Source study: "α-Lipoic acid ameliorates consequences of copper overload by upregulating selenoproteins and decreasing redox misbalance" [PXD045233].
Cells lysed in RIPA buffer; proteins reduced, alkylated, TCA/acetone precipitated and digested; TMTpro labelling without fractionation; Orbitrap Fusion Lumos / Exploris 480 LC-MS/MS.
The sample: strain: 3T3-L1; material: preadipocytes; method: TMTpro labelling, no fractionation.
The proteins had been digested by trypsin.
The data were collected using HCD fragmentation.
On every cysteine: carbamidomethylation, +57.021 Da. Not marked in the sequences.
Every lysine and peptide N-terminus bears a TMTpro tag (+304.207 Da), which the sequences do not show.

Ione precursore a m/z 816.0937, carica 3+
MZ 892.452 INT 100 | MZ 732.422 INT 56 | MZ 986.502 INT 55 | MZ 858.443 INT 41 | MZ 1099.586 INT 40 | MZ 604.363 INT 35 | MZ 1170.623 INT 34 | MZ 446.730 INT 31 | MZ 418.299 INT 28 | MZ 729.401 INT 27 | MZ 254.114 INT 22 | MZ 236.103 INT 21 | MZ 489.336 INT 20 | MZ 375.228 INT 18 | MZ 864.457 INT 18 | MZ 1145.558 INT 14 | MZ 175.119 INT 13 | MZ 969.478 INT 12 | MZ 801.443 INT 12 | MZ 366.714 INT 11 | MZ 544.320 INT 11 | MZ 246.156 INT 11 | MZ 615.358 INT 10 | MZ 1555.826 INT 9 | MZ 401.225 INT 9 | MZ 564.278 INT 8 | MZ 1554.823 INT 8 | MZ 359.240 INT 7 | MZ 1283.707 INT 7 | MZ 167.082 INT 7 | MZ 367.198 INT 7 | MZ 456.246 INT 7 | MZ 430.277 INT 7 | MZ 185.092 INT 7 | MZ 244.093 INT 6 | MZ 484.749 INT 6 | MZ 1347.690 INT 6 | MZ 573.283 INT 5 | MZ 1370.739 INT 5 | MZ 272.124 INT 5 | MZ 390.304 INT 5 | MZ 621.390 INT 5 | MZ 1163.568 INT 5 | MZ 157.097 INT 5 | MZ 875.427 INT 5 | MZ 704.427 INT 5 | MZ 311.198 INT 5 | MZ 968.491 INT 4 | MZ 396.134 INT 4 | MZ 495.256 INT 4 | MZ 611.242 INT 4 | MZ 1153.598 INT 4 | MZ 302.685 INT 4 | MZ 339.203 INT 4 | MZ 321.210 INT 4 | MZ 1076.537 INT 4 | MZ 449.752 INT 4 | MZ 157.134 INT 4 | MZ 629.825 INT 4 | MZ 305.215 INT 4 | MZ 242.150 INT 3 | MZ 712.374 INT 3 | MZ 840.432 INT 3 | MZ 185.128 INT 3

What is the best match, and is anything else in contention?
IADQCPSSLAIQENANALAR
Match confidence: 99%
Also possible: none close

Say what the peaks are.
mz,ion
892.452,b(5)
732.422,b(4)
986.502,y(9)
858.443,y(8)
1099.586,y(10)
604.363,b(3)
1170.623,y(11)
418.299,b(1)
729.401,y(7)
254.114,int. PSS-H2O
489.336,b(2)
864.457,a(5)
1145.558,b(8)-H2O
175.119,y(1)
969.478,y(9)-NH3
544.320,y(5)
246.156,y(2)
615.358,y(6)
1555.826,y(15) M+1
1554.823,y(15)
359.240,y(3)
1283.707,y(12)
167.082,int. PS-H2O
456.246,int. PSSLA
430.277,y(4)
185.092,int. PS
244.093,int. DQ
484.749,y(9)-H2O++
1347.690,b(10)
1370.739,y(13)
272.124,int. PSS
390.304,a(1)
1163.568,b(8)
157.097,int. PS-CO
875.427,b(5)-NH3
704.427,a(4)
968.491,y(9)-H2O
1153.598,y(11)-NH3
1076.537,b(7)
157.134,int. LA-CO
305.215,whole tag
242.150,int. IQ
712.374,y(7)-NH3
840.432,y(8)-H2O
185.128,int. LA